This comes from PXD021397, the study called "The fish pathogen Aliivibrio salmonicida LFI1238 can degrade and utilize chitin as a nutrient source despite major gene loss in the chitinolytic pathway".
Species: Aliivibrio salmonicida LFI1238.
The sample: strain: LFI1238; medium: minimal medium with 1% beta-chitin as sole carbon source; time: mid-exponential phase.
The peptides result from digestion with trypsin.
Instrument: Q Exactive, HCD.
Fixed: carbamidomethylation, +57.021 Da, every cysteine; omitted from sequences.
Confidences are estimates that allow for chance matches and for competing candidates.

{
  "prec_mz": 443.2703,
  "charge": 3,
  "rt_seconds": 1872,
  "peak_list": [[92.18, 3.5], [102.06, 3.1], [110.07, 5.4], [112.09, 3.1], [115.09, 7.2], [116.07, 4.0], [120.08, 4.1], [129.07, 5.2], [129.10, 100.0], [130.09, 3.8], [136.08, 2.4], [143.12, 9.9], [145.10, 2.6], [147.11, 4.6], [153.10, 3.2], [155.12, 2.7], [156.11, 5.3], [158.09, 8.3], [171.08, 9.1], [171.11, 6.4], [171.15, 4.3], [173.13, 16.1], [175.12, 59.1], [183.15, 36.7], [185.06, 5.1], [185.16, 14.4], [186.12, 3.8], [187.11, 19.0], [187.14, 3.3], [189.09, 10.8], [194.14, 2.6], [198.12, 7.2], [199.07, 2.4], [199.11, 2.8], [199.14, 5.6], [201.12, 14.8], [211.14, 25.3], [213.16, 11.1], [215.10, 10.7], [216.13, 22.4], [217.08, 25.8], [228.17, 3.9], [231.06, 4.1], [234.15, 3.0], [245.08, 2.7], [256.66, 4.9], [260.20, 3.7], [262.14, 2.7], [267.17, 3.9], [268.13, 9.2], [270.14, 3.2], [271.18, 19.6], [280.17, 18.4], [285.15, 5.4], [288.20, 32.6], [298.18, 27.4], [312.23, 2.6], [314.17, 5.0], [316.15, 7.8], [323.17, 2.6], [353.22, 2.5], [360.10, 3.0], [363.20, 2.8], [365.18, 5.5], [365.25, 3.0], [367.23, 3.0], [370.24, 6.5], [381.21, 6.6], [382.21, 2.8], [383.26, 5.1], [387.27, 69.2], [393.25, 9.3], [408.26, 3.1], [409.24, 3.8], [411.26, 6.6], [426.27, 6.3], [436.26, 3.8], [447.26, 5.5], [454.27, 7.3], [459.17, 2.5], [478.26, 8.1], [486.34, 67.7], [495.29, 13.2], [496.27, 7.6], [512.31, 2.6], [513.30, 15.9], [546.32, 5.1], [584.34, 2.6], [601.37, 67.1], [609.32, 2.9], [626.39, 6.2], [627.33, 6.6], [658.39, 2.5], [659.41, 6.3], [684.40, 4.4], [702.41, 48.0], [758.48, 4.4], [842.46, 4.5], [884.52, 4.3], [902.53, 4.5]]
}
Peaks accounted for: y1 +R 175.12; y2 +L 288.20; y3 +V 387.27; y3++ 194.14; y4 +V 486.34; y5 +D 601.37; y6 +T 702.41; y8 +SI 902.53; b2 +SK 216.13; b4 +PL 426.27; b5 +S 513.30; b6 +I 626.39; b8 +TD 842.46; y1-NH3 158.09; y2-NH3 271.18; y3-NH3 370.24; y5-NH3 584.34; y6-H2O 684.40; y8-H2O 884.52; b2-H2O 198.12; b2-NH3 199.11; b4-NH3 409.24; b5-H2O 495.29; b5-NH3 496.27; int. VV-CO 171.15; int. LS-CO 173.13; int. PL-CO 183.15; int. VL-CO 185.16; int. DV-CO 187.11; int. TD-CO 189.09; int. TD-H2O 199.07; int. VV 199.14; int. LS 201.12; int. PL 211.14; int. VL 213.16; int. DV 215.10; int. TD 217.08; int. PLS-H2O 280.17; int. PLS 298.18; int. VVL 312.23; int. DVV 314.17; int. TDV 316.15; int. PLSI 411.26; int. PLSIT 512.31; int. PLSITD 627.33; imm R-NH3 112.09
Top candidate: SKPLSITDVVLR, fairly confident / KSPLSITDVVLR, doubtful
The peaks leave doubt about the order of one residue pair.
Elemental formula: C59H106N16O18 | Calculated monoisotopic mass: 1326.7871 Da | Species: Aliivibrio salmonicida | Precursor neutral mass: 1326.789 Da | Order taken from the database: S1-K2, P3-L4